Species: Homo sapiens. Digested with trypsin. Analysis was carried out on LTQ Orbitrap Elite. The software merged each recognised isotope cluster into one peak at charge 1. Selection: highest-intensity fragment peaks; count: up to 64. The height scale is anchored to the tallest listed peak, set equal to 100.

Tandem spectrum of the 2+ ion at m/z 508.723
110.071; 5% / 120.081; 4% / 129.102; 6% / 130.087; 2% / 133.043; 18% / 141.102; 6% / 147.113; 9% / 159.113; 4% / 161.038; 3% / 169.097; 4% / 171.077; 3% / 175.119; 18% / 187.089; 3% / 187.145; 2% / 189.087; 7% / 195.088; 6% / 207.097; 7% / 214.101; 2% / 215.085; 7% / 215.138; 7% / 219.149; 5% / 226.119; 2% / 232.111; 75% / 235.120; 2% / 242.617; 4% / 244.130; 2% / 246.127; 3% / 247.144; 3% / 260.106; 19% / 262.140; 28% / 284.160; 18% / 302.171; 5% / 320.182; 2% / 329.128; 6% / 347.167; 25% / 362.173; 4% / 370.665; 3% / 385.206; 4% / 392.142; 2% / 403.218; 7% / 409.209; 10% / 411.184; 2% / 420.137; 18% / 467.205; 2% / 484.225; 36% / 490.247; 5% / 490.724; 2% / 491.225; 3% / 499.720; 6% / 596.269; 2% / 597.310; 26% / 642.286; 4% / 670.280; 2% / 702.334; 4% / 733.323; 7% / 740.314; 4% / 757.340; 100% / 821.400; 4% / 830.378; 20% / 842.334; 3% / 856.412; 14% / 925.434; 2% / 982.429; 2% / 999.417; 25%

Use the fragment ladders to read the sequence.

With m/z 508.723 and charge 2+, the precursor has a neutral mass of 1015.431 Da.

Series: y; read from: C-terminus; start: water plus a proton (19.018):
y1 175.119: +156.101 = R
y3 347.167: +172.048 = a gap, perhaps D + G
y4 484.225: +137.058 = H
y5 597.310: +113.085 = L/I
y6 757.340: +160.030 = C(+57.02)
y7 856.412: +99.072 = V
The gap from the last y ion to the whole peptide (MH+) is 160.03, which corresponds to C(+57.02)

b ladder, read from the N-terminal end, beginning with a proton (1.007):
b2 260.106: +259.099 = a gap, perhaps C(+57.02) + V, or M + Q
b3 420.137: +160.031 = C(+57.02)
b5 670.280: +250.143 = a gap, perhaps H + L/I
b7 842.334: +172.054 = a gap, perhaps D + G
Gap from the last b ion to MH+ - H2O: 156.09 = R

Sequence with mass gaps: C[Carbamidomethyl]VC[Carbamidomethyl]LH<172.054>R. L is written for L/I.

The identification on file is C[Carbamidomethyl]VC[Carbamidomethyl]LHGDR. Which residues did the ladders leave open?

The gap of 172.054 is GD, calculated 172.048.
Calculated mass 1015.433 Da; observed 1015.431 Da.

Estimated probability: 99%
Identified fragments:
- 175.119: y1 +R
- 347.167: y3 +GD
- 484.225: y4 +H
- 242.617: y4^2
- 597.310: y5 +L
- 757.340: y6 +C[Carbamidomethyl]
- 856.412: y7 +V
- 260.106: b2 +C[Carbamidomethyl]V
- 420.137: b3 +C[Carbamidomethyl]
- 670.280: b5 +LH
- 842.334: b7 +GD
- 467.205: y4-17
- 740.314: y6-17
- 370.665: y6-17^2
- 133.043: a1
- 232.111: a2
- 392.142: a3
- 642.286: a5
- 499.720: p-18^2
- 195.088: internal-HG
- 411.184: internal-C[Carbamidomethyl]LH
- 110.071: immonium H